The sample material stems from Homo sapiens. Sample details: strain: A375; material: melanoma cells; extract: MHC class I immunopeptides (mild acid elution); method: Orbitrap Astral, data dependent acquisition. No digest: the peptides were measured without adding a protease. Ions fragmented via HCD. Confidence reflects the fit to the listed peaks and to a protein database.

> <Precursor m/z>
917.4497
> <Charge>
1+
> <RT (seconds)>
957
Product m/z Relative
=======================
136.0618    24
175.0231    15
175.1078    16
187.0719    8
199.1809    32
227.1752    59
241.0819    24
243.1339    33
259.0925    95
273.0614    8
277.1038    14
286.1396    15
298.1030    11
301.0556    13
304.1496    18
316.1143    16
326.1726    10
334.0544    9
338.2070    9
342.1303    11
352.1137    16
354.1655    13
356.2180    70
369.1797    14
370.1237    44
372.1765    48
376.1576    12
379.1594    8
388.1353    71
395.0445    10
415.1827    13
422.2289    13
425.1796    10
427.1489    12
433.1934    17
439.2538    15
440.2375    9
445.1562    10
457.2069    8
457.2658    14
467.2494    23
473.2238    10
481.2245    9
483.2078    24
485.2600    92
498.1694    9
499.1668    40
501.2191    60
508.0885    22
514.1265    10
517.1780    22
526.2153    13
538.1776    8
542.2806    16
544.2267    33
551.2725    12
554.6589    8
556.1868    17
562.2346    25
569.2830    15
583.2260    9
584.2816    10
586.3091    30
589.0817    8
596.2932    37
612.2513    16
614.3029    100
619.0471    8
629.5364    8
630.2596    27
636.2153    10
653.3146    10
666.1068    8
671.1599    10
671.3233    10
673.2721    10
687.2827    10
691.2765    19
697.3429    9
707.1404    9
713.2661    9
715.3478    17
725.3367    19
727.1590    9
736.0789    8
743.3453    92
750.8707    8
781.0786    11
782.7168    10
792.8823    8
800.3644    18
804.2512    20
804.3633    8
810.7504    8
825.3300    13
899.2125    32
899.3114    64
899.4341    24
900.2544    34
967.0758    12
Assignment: LLEEEEGV
Probability: 98%
PTMs: none | Molecular formula: C39H64N8O17 | Precursor error: +3.8 ppm | Explained intensity: 52% | Source protein: Melanoma-associated antigen 4 (MAGEA4, P43358) | Residues the ladder does not order: none
Marked peaks: 175.1078: y2; 199.1809: a2; 227.1752: b2; 286.1396: y3-H2O; 298.1030: EEG-H2O internal; 304.1496: y3; 316.1143: EEG internal; 354.1655: LEE-H2O internal; 356.2180: b3; 370.1237: EEE-H2O internal; 372.1765: LEE internal; 388.1353: EEE internal; 415.1827: y4-H2O; 433.1934: y4; 445.1562: EEEG internal; 457.2658: a4; 467.2494: b4-H2O; 485.2600: b4; 501.2191: LEEE internal; 517.1780: EEEE internal; 544.2267: y5-H2O; 562.2346: y5; 586.3091: a5; 596.2932: b5-H2O; 614.3029: b5; 673.2721: y6-H2O; 691.2765: y6; 715.3478: a6; 725.3367: b6-H2O; 743.3453: b6; 800.3644: b7; 804.3633: y7; 899.4341: p-H2O